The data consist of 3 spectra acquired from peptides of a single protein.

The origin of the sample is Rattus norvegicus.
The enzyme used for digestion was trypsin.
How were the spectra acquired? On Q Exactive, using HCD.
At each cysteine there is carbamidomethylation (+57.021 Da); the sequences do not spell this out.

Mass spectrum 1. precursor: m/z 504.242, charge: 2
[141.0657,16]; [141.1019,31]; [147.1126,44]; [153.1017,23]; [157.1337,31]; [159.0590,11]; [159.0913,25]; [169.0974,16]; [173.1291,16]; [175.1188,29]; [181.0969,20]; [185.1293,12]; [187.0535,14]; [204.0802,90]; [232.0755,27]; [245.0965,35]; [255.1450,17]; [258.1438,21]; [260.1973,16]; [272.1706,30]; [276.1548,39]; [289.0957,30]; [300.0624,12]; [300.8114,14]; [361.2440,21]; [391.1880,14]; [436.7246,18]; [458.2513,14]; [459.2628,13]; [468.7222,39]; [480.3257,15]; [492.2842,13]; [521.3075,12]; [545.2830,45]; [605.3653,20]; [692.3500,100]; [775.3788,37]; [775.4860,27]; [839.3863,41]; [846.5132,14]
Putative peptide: APM[Oxidation]FSWPR
Match confidence: 99%
Explained peaks:
[141.0657,16] unknown; [141.1019,31] a2; [147.1126,44] unknown; [153.1017,23] unknown; [157.1337,31] unknown; [159.0590,11] unknown; [159.0913,25] imm. W; [169.0974,16] b2; [173.1291,16] unknown; [175.1188,29] y1; [181.0969,20] unknown; [185.1293,12] unknown; [187.0535,14] unknown; [204.0802,90] unknown; [232.0755,27] unknown; [245.0965,35] unknown; [255.1450,17] y2-NH3; [258.1438,21] unknown; [260.1973,16] unknown; [272.1706,30] y2; [276.1548,39] unknown; [289.0957,30] unknown; [300.0624,12] unknown; [300.8114,14] unknown; [361.2440,21] unknown; [391.1880,14] unknown; [436.7246,18] y7-CH4SO²⁺; [458.2513,14] y3; [459.2628,13] unknown; [468.7222,39] y7²⁺; [480.3257,15] unknown; [492.2842,13] unknown; [521.3075,12] unknown; [545.2830,45] y4; [605.3653,20] unknown; [692.3500,100] y5; [775.3788,37] unknown; [775.4860,27] unknown; [839.3863,41] y6; [846.5132,14] unknown
Likely interfering peptide: CAGLLMTLK/2 at m/z 503.77, with 147.1126 y1, 232.0755 b2, 260.1973 y2, 289.0957 b3, 361.2440 y3, 492.2842 y4, 605.3653 y5, 846.5132 y8

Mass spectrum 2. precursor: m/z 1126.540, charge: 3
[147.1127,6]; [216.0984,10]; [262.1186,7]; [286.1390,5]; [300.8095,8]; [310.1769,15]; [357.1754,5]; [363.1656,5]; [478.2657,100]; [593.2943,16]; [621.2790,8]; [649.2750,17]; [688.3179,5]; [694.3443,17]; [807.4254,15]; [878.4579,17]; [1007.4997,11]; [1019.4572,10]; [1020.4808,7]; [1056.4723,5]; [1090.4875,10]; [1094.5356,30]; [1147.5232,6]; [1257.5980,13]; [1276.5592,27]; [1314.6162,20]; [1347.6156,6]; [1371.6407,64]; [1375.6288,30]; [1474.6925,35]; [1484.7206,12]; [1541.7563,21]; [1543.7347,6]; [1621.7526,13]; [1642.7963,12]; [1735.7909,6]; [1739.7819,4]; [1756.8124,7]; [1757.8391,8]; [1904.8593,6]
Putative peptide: GYSFGHPSSVAGEVVFNTGLGGYSEALTDPAYK
Match confidence: 99%
Explained peaks:
[147.1127,6] y1; [216.0984,10] int. NT; [262.1186,7] int. FN; [286.1390,5] int. GEV; [300.8095,8] unknown; [310.1769,15] y2; [357.1754,5] int. VAGE; [363.1656,5] int. FNT; [478.2657,100] y4; [593.2943,16] y5; [621.2790,8] a6; [649.2750,17] b6; [688.3179,5] b14²⁺; [694.3443,17] y6; [807.4254,15] y7; [878.4579,17] y8; [1007.4997,11] y9; [1019.4572,10] b10; [1020.4808,7] unknown; [1056.4723,5] unknown; [1090.4875,10] b11; [1094.5356,30] y10; [1147.5232,6] b12; [1257.5980,13] y11; [1276.5592,27] b13; [1314.6162,20] y12; [1347.6156,6] unknown; [1371.6407,64] y13; [1375.6288,30] b14; [1474.6925,35] b15; [1484.7206,12] y14; [1541.7563,21] y15; [1543.7347,6] unknown; [1621.7526,13] b16; [1642.7963,12] y16; [1735.7909,6] b17; [1739.7819,4] y17-NH3; [1756.8124,7] y17; [1757.8391,8] unknown; [1904.8593,6] unknown

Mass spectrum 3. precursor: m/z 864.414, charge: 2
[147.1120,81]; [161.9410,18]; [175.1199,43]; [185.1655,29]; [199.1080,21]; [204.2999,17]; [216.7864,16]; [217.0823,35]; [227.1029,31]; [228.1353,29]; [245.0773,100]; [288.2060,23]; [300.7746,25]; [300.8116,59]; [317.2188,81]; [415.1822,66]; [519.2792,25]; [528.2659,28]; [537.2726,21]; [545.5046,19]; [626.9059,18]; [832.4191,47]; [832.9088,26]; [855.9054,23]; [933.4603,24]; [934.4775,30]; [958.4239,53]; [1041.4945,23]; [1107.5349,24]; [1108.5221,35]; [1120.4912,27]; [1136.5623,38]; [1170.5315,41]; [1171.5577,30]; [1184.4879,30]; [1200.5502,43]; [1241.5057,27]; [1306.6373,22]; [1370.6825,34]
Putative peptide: DELGLNKYM[Oxidation]ESDGIK
Match confidence: 99%
Explained peaks:
[147.1120,81] y1; [161.9410,18] unknown; [175.1199,43] unknown; [185.1655,29] unknown; [199.1080,21] unknown; [204.2999,17] unknown; [216.7864,16] unknown; [217.0823,35] a2; [227.1029,31] unknown; [228.1353,29] int. LN; [245.0773,100] b2; [288.2060,23] unknown; [300.7746,25] unknown; [300.8116,59] unknown; [317.2188,81] y3; [415.1822,66] b4; [519.2792,25] y5; [528.2659,28] b5; [537.2726,21] unknown; [545.5046,19] unknown; [626.9059,18] unknown; [832.4191,47] unknown; [832.9088,26] unknown; [855.9054,23] prec-NH3²⁺; [933.4603,24] b8; [934.4775,30] unknown; [958.4239,53] y8; [1041.4945,23] unknown; [1107.5349,24] unknown; [1108.5221,35] unknown; [1120.4912,27] unknown; [1136.5623,38] y10-CH4SO; [1170.5315,41] unknown; [1171.5577,30] unknown; [1184.4879,30] unknown; [1200.5502,43] y10; [1241.5057,27] unknown; [1306.6373,22] unknown; [1370.6825,34] y12

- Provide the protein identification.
  Carbamoyl-phosphate synthase [ammonia], mitochondrial (Cps1, P07756).

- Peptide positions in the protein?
  GYSFGHPSSVAGEVVFNTGLGGYSEALTDPAYK (58-90), DELGLNKYMESDGIK (113-127), APMFSWPR (1310-1317).

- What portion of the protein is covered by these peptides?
  Coverage by residue: 56 of 1500 (4%).